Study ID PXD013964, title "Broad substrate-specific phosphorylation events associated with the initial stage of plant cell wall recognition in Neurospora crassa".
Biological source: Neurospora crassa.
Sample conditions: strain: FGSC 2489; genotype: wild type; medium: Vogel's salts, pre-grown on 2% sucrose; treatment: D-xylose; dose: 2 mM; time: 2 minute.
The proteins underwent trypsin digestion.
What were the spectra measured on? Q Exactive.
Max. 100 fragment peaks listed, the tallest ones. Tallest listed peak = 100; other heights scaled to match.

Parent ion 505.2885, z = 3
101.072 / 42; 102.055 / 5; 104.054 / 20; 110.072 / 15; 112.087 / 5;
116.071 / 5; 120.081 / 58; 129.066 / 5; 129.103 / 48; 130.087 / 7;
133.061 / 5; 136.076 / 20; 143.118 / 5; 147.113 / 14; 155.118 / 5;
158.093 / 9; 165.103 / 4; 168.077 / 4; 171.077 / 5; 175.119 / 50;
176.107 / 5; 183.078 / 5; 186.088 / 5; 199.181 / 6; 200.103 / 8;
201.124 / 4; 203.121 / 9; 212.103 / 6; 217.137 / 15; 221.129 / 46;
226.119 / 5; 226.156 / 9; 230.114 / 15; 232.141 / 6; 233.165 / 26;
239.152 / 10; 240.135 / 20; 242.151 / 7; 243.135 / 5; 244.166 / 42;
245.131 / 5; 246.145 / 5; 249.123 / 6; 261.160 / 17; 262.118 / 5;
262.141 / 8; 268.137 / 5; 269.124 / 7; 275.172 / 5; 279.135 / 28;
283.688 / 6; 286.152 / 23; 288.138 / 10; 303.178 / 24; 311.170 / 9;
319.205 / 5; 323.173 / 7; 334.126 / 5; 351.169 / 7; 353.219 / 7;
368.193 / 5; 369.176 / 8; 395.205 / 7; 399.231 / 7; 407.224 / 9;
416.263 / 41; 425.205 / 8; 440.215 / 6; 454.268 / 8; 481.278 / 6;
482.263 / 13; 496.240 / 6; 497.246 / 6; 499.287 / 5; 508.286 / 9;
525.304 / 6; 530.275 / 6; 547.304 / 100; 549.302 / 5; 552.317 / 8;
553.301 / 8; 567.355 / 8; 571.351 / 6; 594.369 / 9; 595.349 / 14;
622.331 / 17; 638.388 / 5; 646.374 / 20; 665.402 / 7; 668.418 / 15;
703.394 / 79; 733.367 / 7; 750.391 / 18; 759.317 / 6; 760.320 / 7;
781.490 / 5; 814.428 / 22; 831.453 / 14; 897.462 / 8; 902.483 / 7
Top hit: QKELLAQGVMIQR
Reliability: 0.99
PTMs: none; Formula: C65H116N20O19S; Monoisotopic mass: 1512.8446 Da; Precursor error: -0.6 ppm; Share of listed intensity explained: 52%; Backbone bonds with an ion: 9 of 12; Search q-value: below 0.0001; Organism: Neurospora crassa; Observed mass: 1512.844 Da; Order taken from the database: Q1-L4
Explained peaks:
175.119: y1
303.178: y2
416.263: y3
547.304: y4
646.374: y5
703.394: y6
831.453: y7
902.483: y8
508.286: y9²⁺
499.287: b4
158.093: y1-NH3
286.152: y2-NH3
399.231: y3-NH3
530.275: y4-NH3
814.428: y7-NH3
239.152: b2-H2O
240.135: b2-NH3
120.081: b2-H2O²⁺
368.193: b3-H2O
369.176: b3-NH3
481.278: b4-H2O
482.263: b4-NH3
594.369: b5-H2O
595.349: b5-NH3
665.402: b6-H2O
101.072: a1
186.088: internal-QG
200.103: internal-AQ
217.137: internal-MI-CO
242.151: internal-IQ
243.135: internal-EL
245.131: internal-MI
288.138: internal-GVM
102.055: immonium E
104.054: immonium M
112.087: immonium R-NH3